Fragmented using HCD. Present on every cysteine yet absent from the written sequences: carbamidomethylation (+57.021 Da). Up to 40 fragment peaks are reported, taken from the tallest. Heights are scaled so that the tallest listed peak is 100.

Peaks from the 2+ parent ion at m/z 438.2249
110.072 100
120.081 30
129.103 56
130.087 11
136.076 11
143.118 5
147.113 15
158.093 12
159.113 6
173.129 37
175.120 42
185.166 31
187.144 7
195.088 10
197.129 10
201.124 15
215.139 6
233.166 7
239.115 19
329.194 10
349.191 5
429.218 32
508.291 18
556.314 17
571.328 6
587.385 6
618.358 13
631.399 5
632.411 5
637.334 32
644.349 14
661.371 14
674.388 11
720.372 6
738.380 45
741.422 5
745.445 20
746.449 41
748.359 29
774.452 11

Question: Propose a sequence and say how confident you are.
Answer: HTEFVSR (confidence 0.98)

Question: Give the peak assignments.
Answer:
110.072,imm H
120.081,imm F
158.093,y1-NH3
175.120,y1
239.115,b2
429.218,p-H2O++
508.291,y4
637.334,y5
720.372,y6-H2O
738.380,y6